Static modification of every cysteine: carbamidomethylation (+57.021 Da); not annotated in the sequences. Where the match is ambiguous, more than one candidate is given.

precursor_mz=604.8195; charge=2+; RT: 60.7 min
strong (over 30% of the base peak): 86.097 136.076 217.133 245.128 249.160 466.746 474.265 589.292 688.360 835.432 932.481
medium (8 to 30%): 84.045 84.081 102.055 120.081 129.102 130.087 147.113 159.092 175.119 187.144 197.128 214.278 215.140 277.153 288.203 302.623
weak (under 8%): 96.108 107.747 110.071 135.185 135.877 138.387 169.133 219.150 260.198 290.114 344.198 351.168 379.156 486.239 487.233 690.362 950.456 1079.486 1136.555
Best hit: LYPFVDGEIR
P(correct): 99%
Alternatives: -
PTMs: none
Calculated mass: 1207.6237 Da
Precursor error: +0.6 ppm
Explained intensity: 75%
Backbone bonds with an ion: 7 of 9
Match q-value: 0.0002
Protein's organism: Aspergillus brasiliensis
Precursor neutral mass: 1207.624 Da
Order taken from the database: L1-Y2, G7-E8
Peak identities:
| m/z | ion |
|---|---|
| 84.045 | Imm-E-H2O |
| 86.097 | Imm-L/I |
| 102.055 | Imm-E |
| 120.081 | Imm-F |
| 136.076 | Imm-Y |
| 175.119 | y1 |
| 217.133 | int(PF-CO) |
| 245.128 | int(PF) |
| 249.160 | a2 |
| 277.153 | b2 |
| 288.203 | y2 |
| 344.198 | int(PFV) |
| 466.746 | y8^2+ |
| 474.265 | y4 |
| 589.292 | y5 |
| 688.360 | y6 |
| 835.432 | y7 |
| 932.481 | y8 |

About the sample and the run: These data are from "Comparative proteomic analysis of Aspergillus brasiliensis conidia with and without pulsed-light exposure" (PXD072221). The sample derives from Aspergillus brasiliensis CBS 101740. Experimental condition: strain: CBS 101740; material: conidia; treatment: untreated control; dose: 0 J/cm2. The digest was prepared with trypsin. Instrument: Q Exactive HF.